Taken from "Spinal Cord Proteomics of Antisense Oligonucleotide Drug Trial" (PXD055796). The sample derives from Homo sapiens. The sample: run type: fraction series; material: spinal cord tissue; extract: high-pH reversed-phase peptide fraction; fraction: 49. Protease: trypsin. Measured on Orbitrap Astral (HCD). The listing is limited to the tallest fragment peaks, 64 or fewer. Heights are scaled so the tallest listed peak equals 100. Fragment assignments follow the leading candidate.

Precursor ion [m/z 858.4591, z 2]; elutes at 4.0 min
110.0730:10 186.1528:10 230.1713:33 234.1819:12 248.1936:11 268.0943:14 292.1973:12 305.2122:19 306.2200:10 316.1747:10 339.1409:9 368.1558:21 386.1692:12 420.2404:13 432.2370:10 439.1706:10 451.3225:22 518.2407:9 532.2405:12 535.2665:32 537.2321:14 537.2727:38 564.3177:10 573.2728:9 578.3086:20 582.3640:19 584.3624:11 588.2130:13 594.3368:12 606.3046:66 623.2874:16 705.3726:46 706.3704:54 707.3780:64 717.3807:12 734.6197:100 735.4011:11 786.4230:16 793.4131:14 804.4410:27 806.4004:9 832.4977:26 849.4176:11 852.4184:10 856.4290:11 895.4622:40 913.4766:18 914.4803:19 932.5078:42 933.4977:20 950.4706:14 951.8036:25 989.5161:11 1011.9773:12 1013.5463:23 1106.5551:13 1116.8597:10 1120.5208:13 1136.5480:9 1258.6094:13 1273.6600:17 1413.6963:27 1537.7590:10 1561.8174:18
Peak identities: 305.2122 whole tag; 420.2404 b1; 451.3225 y1; 535.2665 b2; 578.3086 a3; 582.3640 y2; 606.3046 b3; 705.3726 b4; 786.4230 b5-H2O; 804.4410 b5; 914.4803 b6-H2O; 932.5078 b6
Peptide: (tmtpro)-DDAVVQSDMK(tmtpro)
Probability correct: 99%
Molecular formula: C60[13C]14H124N14[15N]4O25S; Calculated monoisotopic mass: 1714.9057 Da; Share of listed intensity explained: 26%; Bonds covered: 8 of 9; From protein: Heat shock cognate 71 kDa protein (HSPA8, P11142); Position in protein: 79-88; Organism: Homo sapiens; Order not fixed by the main ion series: S7-D8